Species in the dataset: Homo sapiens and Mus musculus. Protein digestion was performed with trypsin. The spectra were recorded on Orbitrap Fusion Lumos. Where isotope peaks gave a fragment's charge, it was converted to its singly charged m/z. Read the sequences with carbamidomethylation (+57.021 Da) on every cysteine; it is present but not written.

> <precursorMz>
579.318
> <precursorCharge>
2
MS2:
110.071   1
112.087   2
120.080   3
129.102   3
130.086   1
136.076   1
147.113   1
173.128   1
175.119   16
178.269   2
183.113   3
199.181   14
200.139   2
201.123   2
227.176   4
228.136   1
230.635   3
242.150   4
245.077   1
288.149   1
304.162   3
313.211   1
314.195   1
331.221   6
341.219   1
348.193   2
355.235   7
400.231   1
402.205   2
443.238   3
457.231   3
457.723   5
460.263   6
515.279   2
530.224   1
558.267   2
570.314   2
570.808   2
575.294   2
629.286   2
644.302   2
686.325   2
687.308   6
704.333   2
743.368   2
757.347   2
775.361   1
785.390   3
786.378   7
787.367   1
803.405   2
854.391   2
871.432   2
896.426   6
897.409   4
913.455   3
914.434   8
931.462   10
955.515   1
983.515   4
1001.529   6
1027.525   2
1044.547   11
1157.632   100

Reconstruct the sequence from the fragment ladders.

A precursor at m/z 579.318 with charge 2+ means a neutral mass of 1156.621 Da.

The y series is read from the C-terminus and starts from water plus a proton (19.018):
y1 175.119: +156.101 = R
y2 331.221: +156.102 = R
y3 460.263: +129.042 = E
y4 575.294: +115.031 = D
y5 704.333: +129.039 = E
y6 803.405: +99.072 = V
y7 931.462: +128.057 = Q
y8 1044.547: +113.085 = L/I
Subtracting the last y ion from MH+: 113.08 = L/I

Starting from a proton (1.007), the b series reads from the N-terminus:
b2 227.176: +226.169 = a gap consistent with L/I + L/I
b3 355.235: +128.059 = Q
b 983.515: +628.280 = unidentified residues
Remainder from the last b ion to MH+ minus water: 156.10 = R

LLQVEDERR matches; calculated mass 1156.620 Da. The steps do not tell L from I, so the letters chosen there are not shown by the ladders.

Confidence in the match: 0.99
Ions assigned: 112.087 [immonium R-NH3], 175.119 [y1], 199.181 [a2], 200.139 [internal QV-CO], 227.176 [b2], 228.136 [internal QV], 242.150 [internal LQ], 245.077 [internal ED], 288.149 [y4(2+)], 313.211 [y2-H2O], 314.195 [y2-NH3], 331.221 [y2], 341.219 [internal LQV], 355.235 [b3], 402.205 [y6(2+)], 443.238 [y3-NH3], 457.231 [y7-H2O(2+)], 457.723 [y7-NH3(2+)], 460.263 [y3], 530.224 [internal EDER], 558.267 [y4-NH3], 570.314 [p-H2O(2+)], 570.808 [p-NH3(2+)], 575.294 [y4], 686.325 [y5-H2O], 687.308 [y5-NH3], 704.333 [y5], 785.390 [y6-H2O], 786.378 [y6-NH3], 803.405 [y6], 913.455 [y7-H2O], 914.434 [y7-NH3], 931.462 [y7], 983.515 [b8], 1027.525 [y8-NH3], 1044.547 [y8], 1157.632 [p]